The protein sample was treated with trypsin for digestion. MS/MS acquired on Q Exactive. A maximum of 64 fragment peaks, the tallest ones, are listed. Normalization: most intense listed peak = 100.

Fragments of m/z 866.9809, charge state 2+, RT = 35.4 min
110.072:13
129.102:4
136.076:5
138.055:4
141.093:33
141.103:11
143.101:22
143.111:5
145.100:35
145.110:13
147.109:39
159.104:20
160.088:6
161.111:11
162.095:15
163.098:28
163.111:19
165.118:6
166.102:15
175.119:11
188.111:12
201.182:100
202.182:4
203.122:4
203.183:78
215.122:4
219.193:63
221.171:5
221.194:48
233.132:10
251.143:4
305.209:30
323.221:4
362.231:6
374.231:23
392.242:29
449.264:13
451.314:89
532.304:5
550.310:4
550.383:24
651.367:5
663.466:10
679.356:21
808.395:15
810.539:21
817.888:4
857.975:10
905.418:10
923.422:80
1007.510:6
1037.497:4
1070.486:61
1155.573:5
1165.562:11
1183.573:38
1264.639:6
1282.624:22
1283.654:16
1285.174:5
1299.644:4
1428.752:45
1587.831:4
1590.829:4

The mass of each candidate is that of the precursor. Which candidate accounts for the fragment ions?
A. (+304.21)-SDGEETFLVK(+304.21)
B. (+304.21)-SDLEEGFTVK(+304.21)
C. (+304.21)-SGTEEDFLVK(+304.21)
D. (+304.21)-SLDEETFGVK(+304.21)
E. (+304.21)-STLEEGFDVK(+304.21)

C: (+304.21)-SGTEEDFLVK(+304.21).

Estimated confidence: 99%
Fragment assignments: intact tag 305.21 | b1 392.24 | b2 449.26 | y1 451.31 | b3-H2O 532.30 | b3 550.31 | y2 550.38 | y3 663.47 | b4 679.36 | b5 808.40 | y4 810.54 | precursor-H2O++ 857.98 | b6-H2O 905.42 | b6 923.42 | b7 1070.49 | a8 1155.57 | b8-H2O 1165.56 | b8 1183.57 | b9-H2O 1264.64 | b9 1282.62